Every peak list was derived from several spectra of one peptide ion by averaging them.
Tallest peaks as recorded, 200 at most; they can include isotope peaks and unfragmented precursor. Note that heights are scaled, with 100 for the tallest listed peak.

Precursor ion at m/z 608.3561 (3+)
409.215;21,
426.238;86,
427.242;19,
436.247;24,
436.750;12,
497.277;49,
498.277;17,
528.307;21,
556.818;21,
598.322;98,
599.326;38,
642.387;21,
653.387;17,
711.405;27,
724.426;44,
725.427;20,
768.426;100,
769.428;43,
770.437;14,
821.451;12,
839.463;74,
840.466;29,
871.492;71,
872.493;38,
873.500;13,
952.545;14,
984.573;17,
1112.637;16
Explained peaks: 768.43 is y8 | 598.32 is y6 | 426.24 is y4 | 839.46 is y9 | 871.49 is b8 | 497.28 is y5 | 724.43 is b7 | 769.43 is y8 13C | 872.49 is b8 13C | 599.33 is y6 13C | 840.47 is y9 13C | 711.41 is y7 | 436.25 is b8^2 | 528.31 is b10^2 | 556.82 is b11^2 | 409.22 is y4-NH3 | 725.43 is b7 13C | 427.24 is y4 13C | 653.39 is b6 | 984.57 is b9 | 498.28 is y5 13C | 1112.64 is b11 | 770.44 is y8 13C2 | 952.55 is y10 | 873.50 is b8 13C2 | 821.45 is y9-H2O | 436.75 is b8^2 13C
Hits:
* TQKPVVAFIAGLTAPPGR | 99%
Monoisotopic mass: 1822.0465 Da
Matched intensity: 98%
Order not fixed by the main ion series: T1-V6, P15-R18

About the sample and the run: Sample: Zea mays. Frag. method: CID.